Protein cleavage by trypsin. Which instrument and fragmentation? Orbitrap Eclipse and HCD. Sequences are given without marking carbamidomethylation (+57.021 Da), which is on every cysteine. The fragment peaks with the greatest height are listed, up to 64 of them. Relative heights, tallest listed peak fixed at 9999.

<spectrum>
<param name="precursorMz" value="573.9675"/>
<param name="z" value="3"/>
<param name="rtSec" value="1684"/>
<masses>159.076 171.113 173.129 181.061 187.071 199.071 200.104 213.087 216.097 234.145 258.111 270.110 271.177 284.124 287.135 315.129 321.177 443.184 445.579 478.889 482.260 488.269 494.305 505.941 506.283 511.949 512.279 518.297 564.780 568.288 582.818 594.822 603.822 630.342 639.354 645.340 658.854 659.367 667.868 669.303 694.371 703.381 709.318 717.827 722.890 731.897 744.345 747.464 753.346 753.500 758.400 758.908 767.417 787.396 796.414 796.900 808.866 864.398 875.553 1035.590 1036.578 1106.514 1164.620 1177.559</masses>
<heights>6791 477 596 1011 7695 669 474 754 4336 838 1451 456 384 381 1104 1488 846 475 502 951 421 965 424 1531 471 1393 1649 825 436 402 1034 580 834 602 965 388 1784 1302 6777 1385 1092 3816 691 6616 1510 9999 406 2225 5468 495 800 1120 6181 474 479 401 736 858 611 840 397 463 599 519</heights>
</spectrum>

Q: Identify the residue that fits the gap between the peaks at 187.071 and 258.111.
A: Gap: 71.040 | Match: alanine (A) | Residue mass: 71.037

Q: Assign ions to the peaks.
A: {"159.076": "a_2", "171.113": "GL internal", "187.071": "b_2", "200.104": "AAG internal", "258.111": "b_3", "315.129": "b_4", "443.184": "b_6", "488.269": "y_13³⁺", "494.305": "y_4", "511.949": "y_14³⁺", "512.279": "y_14³⁺ M+1", "518.297": "y_8²⁺", "568.288": "p-NH3³⁺", "582.818": "y_9²⁺", "639.354": "y_10²⁺", "658.854": "y_11-H2O²⁺", "659.367": "y_11-NH3²⁺", "667.868": "y_11²⁺", "694.371": "y_12-H2O²⁺", "703.381": "y_12²⁺", "722.890": "y_13-H2O²⁺", "731.897": "y_13²⁺", "747.464": "y_6", "758.400": "y_14-H2O²⁺", "758.908": "y_14-NH3²⁺", "767.417": "y_14²⁺", "787.396": "b_15²⁺", "875.553": "y_7", "1035.590": "y_8", "1164.620": "y_9"}

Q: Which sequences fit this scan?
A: {"DAAGAGLECKPRPLHK": 0.99}
Apparently also in the isolation window: SQAPCANKDEADLSSK, 3+, precursor 574.26. Ions: b_2 216.097, y_2 234.145, b_3 287.135, y_3 321.177, y_8 864.398, y_11 1177.559